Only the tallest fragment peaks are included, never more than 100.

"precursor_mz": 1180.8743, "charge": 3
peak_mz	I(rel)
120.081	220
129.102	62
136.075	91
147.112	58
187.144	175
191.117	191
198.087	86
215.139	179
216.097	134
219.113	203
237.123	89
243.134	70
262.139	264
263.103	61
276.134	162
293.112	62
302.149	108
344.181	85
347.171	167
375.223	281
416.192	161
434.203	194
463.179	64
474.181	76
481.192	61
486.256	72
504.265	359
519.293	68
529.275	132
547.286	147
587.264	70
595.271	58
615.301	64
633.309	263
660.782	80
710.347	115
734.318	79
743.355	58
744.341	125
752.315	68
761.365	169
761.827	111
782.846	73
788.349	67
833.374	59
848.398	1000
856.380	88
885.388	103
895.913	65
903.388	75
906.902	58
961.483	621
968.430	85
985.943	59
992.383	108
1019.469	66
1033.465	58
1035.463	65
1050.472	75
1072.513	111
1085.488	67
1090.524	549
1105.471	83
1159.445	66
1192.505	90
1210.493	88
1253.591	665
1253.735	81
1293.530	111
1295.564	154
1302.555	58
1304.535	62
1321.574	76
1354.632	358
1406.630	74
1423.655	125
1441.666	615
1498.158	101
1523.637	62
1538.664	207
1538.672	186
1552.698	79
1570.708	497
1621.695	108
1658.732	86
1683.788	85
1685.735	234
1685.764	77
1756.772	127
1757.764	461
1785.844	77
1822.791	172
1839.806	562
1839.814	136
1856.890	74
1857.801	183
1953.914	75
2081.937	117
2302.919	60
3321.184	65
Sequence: AFQSLYNGHYNQDFATIESTYELSQEELDK
Certainty: high, 99%
Close rivals: nothing close
Modifications: none; Theoretical neutral mass: 3539.6005 Da; Observed mass: 3539.601 Da
Peaks accounted for: [(120.08, "immonium F"), (129.10, "y1-H2O+"), (136.08, "immonium Y"), (147.11, "y1+"), (187.14, "int(TI-CO)"), (191.12, "a2+"), (198.09, "int(QS-H2O)"), (215.14, "int(TI)"), (216.10, "int(QS)"), (219.11, "b2+"), (243.13, "int(IE)"), (262.14, "y2+"), (263.10, "int(DF)"), (276.13, "int(FQ)"), (293.11, "int(YE)"), (344.18, "int(TIE)"), (347.17, "b3+"), (375.22, "y3+"), (416.19, "b4-H2O+"), (434.20, "b4+"), (474.18, "int(SQEE)"), (481.19, "int(ESTY)"), (486.26, "y4-H2O+"), (504.27, "y4+"), (519.29, "a5+"), (529.28, "b5-H2O+"), (547.29, "b5+"), (615.30, "y5-H2O+"), (633.31, "y5+"), (710.35, "b6+"), (743.36, "y6-H2O+"), (744.34, "y6-NH3+"), (761.37, "y6+"), (848.40, "y7+"), (961.48, "y8+"), (985.94, "b17++"), (1050.47, "b18++"), (1072.51, "y9-H2O+"), (1085.49, "b19-NH3++"), (1090.52, "y9+"), (1253.59, "y10+"), (1295.56, "b11+"), (1354.63, "y11+"), (1441.67, "y12+"), (1538.66, "b13+"), (1552.70, "y13-H2O+"), (1570.71, "y13+"), (1683.79, "y14+"), (1685.74, "b14+"), (1756.77, "b15+"), (1839.81, "b16-H2O+"), (1857.80, "b16+"), (2081.94, "b18-H2O+")]

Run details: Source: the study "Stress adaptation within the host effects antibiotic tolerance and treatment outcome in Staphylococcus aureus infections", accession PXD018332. The sample was sourced from Staphylococcus aureus. Insoluble protein fraction digested with trypsin by microwave-assisted digestion (60°C, 30 min), dried, dissolved in 0.1% formic acid; nanoAcquity UPLC coupled to Q Exactive, HCD fragmentation. The digest was prepared with trypsin. Instrument: Q Exactive.